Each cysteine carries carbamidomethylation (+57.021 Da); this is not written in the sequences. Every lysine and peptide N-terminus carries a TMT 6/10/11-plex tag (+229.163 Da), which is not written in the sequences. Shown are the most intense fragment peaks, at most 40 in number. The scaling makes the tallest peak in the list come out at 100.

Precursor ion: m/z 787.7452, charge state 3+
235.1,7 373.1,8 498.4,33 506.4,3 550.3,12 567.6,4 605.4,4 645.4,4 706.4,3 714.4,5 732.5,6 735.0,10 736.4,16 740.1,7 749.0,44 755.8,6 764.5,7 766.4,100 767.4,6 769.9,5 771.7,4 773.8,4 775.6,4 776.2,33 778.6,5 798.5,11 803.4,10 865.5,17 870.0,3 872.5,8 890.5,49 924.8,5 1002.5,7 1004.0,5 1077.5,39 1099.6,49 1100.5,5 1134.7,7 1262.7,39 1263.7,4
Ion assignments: 506.4 -> y4 | 766.4 -> y6 | 865.5 -> y7 | 1002.5 -> y8 | 1099.6 -> y9 | 550.3 -> y9(2+) | 736.4 -> y12(2+) | 645.4 -> b5 | 732.5 -> b6 | 803.4 -> b7 | 890.5 -> b8 | 1134.7 -> b10 | 1262.7 -> b11 | 749.0 -> b13(2+) | 798.5 -> b14(2+) | 605.4 -> y10-H2O(2+) | 714.4 -> b6-H2O | 872.5 -> b8-H2O | 767.4 -> y6 iso1 | 1100.5 -> y9 iso1 | 1263.7 -> b11 iso1
Matches: {"SLGSASASPFQPHVPYSPFR": "almost certain"}
Modifications: only the fixed ones | Chemical formula: C106[13C]4H162N27[15N]O30 | Theoretical neutral mass: 2360.2116 Da | Intensity explained: 68% | Bonds covered: 10 of 19 | Protein: Protein LSM14 homolog B (LSM14B, Q9BX40) | Termini: one end was not made by the enzyme

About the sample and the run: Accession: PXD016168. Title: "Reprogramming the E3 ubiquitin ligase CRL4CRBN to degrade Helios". The sample comes from Homo sapiens. Experimental condition: run type: fraction series; strain: Jurkat; material: cells; health: T-cell acute lymphoblastic leukemia cell line; time: 4 hours; tmt channels: vehicle (DMSO) x3, ALV1 1 µM, ALV2 1 µM; fraction: 7. Proteins were cut into peptides with trypsin. The instrument in this experiment was Orbitrap Fusion Lumos; ions were fragmented by CID. MS2 resolution: low (0.5 m/z tolerance).